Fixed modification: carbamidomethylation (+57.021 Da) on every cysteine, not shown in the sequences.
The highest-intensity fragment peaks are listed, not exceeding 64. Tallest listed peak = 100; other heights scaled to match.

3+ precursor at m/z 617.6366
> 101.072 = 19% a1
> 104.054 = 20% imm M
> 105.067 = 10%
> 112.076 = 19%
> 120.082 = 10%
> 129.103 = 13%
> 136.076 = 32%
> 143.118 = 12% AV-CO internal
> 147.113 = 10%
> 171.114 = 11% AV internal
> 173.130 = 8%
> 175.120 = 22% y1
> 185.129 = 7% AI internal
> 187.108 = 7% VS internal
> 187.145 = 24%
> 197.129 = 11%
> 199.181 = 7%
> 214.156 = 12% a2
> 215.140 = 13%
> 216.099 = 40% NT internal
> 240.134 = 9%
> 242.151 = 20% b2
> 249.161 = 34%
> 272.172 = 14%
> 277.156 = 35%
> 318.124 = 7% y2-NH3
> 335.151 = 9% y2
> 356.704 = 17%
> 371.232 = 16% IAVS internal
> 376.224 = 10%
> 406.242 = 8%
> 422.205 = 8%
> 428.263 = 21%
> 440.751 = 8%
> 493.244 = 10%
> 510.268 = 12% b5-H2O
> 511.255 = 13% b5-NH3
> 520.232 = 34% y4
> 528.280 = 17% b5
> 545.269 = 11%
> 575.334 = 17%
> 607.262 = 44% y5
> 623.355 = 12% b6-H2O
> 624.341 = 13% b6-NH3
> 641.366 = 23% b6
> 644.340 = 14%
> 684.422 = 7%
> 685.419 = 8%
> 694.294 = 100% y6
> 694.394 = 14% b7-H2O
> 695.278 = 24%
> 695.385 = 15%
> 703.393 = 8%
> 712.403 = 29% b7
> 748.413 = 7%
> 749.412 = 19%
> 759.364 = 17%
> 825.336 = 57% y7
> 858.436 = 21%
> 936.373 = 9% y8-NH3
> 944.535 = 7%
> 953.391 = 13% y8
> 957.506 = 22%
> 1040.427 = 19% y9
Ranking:
1. QLNTAIAVSQMSSGQCR | 99%
Chemical formula: C73H127N25O27S2; Matched intensity: 54%; Protein: Huntingtin-interacting protein 1-related protein (HIP1R, O75146); Location: 196-212; Order taken from the database: Q1-L2, N3-A5, G14-Q15

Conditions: Sample species: Homo sapiens. Sample conditions: material: colorectal tissue, microdissected cells (FFPE); clinical group: cancer. Peptides were produced with trypsin as the protease. Fragmentation was carried out by HCD.